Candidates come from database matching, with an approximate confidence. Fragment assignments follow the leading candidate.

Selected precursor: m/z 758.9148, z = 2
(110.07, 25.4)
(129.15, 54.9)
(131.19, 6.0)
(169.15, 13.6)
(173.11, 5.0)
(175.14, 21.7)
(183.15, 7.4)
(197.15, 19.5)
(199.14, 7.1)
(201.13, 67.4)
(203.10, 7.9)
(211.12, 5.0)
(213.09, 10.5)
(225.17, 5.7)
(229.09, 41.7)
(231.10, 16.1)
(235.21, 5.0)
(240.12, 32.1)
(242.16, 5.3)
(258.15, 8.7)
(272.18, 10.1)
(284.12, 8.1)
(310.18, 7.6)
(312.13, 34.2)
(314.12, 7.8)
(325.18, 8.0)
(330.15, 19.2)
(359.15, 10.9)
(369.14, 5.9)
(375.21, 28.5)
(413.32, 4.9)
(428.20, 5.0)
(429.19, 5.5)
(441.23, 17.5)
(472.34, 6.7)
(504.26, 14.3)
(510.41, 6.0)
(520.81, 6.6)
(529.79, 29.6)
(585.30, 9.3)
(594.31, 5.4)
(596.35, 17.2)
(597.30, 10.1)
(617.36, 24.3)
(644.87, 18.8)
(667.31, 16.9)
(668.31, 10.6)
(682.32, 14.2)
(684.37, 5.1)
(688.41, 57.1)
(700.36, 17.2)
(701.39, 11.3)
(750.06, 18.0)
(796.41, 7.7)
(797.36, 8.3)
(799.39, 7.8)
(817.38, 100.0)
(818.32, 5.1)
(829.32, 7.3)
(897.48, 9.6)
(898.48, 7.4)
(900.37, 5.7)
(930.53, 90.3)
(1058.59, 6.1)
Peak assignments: 175.14 is y1 +R; 375.21 is y3 +SL; 504.26 is y4 +E; 617.36 is y5 +L; 688.41 is y6 +A; 817.38 is y7 +E; 930.53 is y8 +L; 1058.59 is y9 +K; 529.79 is y9(2+); 594.31 is y10(2+) +E; 644.87 is y11(2+) +T; 229.09 is b2 +DL; 330.15 is b3 +T; 700.36 is b6 +EKL; 829.32 is b7 +E; 900.37 is b8 +A; 799.39 is y7-H2O; 520.81 is y9-H2O(2+); 585.30 is y10-H2O(2+); 211.12 is b2-H2O; 312.13 is b3-H2O; 441.23 is b4-H2O; 682.32 is b6-H2O; 201.13 is a2; 750.06 is prec-H2O(2+); 818.32 is y7+i
Matches:
  DLTEKLEALESLR, probability 99%
PTMs: none
Chemical formula: C65H113N17O24
Calculated mass: 1515.8144 Da
Precursor error: +0.4 ppm
Matched intensity: 62%
Cleavages seen: 10 of 12
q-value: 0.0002
Precursor neutral mass: 1515.815 Da
Stretches of unproven order: D1-L2, S11-L12

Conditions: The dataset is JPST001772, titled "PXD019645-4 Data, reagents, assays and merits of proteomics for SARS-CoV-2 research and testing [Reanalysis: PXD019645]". Proteolytic enzyme: trypsin. Mass spectrometer used: Orbitrap Fusion Lumos. Fragments were measured at unit resolution, so match them within 0.5 m/z.